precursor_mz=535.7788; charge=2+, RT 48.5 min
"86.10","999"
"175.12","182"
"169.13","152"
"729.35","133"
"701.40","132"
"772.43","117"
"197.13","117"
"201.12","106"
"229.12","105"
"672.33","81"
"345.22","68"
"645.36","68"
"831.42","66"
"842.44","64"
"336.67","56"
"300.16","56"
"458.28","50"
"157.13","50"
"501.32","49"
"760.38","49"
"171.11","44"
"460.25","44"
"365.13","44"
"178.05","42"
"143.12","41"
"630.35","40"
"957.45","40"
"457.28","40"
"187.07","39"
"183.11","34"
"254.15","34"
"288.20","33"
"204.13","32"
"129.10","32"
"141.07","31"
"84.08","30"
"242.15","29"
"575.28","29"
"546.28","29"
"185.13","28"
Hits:
- IDLGPDDVAR	0.99
PTMs: none
Elemental formula: C45H75N13O17
Calculated monoisotopic mass: 1069.5404 Da
Explained intensity: 56%
Backbone bonds with an ion: 6 of 9
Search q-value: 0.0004
Source protein: Anthranilate phosphoribosyltransferase (trpD, A0R048)
Location: 152-161
Order not shown by the fragments: I1-D2, V8-A9
Explained peaks:
"86.10","999" imm. L/I
"175.12","182" y1+
"169.13","152" n/a
"729.35","133" y7+
"701.40","132" n/a
"772.43","117" n/a
"197.13","117" n/a
"201.12","106" a2+
"229.12","105" b2+
"672.33","81" y6+
"345.22","68" y3+
"645.36","68" n/a
"831.42","66" n/a
"842.44","64" y8+
"336.67","56" y6++
"300.16","56" n/a
"458.28","50" n/a
"157.13","50" n/a
"501.32","49" n/a
"760.38","49" n/a
"171.11","44" int(LG)
"460.25","44" n/a
"365.13","44" n/a
"178.05","42" n/a
"143.12","41" int(LG-CO)
"630.35","40" n/a
"957.45","40" n/a
"457.28","40" n/a
"187.07","39" n/a
"183.11","34" n/a
"254.15","34" n/a
"288.20","33" n/a
"204.13","32" n/a
"129.10","32" n/a
"141.07","31" n/a
"84.08","30" n/a
"242.15","29" n/a
"575.28","29" y5+
"546.28","29" n/a
"185.13","28" n/a

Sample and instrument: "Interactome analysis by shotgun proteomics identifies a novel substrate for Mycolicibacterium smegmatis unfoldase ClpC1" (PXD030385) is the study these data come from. The biological material was derived from Mycolicibacterium smegmatis MC2 155. Sample conditions: strain: MC2155; treatment: anti-FLAG co-immunoprecipitation. Protease for the digest: trypsin. Spectra from Q Exactive.